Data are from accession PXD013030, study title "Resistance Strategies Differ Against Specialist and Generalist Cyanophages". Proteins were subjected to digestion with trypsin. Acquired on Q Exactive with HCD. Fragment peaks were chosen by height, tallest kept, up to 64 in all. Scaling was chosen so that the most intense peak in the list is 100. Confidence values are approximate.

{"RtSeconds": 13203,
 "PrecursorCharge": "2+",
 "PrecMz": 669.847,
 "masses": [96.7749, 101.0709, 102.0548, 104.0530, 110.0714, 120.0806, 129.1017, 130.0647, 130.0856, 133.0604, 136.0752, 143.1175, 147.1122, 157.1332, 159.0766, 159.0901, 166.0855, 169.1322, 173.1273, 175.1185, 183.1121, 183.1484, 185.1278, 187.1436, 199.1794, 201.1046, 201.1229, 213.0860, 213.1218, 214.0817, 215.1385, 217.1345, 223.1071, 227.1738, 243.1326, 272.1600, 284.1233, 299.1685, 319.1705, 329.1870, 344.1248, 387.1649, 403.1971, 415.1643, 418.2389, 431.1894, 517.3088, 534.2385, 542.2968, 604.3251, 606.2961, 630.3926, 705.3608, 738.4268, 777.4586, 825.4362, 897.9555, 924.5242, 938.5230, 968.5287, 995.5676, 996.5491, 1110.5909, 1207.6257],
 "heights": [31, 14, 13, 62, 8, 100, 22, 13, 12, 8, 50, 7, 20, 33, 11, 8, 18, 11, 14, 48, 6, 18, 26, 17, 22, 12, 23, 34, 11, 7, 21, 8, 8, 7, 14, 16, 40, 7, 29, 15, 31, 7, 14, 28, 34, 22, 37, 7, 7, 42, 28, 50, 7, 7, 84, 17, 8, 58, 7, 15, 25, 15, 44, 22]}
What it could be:
* MPDAFFLVVGSR (confident)
Modified residues: none | Chemical formula: C62H95N15O16S | Intensity explained: 55% | Bond coverage: 10 of 11 | Measured neutral mass: 1337.679 Da
Annotation: 120.08 is Imm-F | 777.46 is y7 | 104.05 is Imm-M | 924.52 is y8 | 630.39 is y6 | 175.12 is y1 | 1110.59 is y10 | 604.33 is y11++ | 284.12 is int. PDA | 517.31 is y5 | 418.24 is y4 | 213.09 is int. PD | 344.12 is b3 | 319.17 is y3 | 415.16 is b4 | 995.57 is y9 | 431.19 is int. PDAF | 1207.63 is y11 | 201.10 is a2